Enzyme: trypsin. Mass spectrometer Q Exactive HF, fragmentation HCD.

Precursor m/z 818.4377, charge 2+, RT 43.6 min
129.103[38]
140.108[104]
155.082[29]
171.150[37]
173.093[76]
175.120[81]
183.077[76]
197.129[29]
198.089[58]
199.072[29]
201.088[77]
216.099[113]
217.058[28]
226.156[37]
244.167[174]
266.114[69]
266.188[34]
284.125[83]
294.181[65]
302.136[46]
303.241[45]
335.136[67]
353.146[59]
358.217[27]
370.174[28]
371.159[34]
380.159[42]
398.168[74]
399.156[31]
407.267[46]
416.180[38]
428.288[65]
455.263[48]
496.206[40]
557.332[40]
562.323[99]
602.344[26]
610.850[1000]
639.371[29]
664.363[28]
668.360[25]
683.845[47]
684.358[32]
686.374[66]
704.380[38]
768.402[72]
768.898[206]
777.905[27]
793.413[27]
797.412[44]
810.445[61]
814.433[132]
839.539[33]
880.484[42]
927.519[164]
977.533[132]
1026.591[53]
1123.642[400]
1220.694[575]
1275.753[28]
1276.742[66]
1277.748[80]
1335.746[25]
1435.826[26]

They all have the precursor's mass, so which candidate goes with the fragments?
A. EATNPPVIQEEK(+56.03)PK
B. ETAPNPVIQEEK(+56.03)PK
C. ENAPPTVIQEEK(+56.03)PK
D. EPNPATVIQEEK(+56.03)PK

The answer is A, EATNPPVIQEEK(+56.03)PK.

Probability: 90%
What each peak is: 610.850 y10(2+), 1220.694 y10, 1123.642 y9, 244.167 y2, 927.519 y7, 814.433 y6, 216.099 int TN, 562.323 y9(2+), 284.125 b3-18, 201.088 b2, 173.093 a2, 183.077 b2-18, 398.168 b4-18, 686.374 y5, 294.181 int PPV, 428.288 y3, 198.089 int TN-18, 1026.591 y8, 302.136 b3, 407.267 int PPVI, 797.412 y6-17, 557.332 y4, 496.206 b5-17, 416.180 b4, 129.103 y1-18, 226.156 y2-18, 399.156 b4-17, 197.129 int PV, 602.344 y10-17(2+), 668.360 y5-18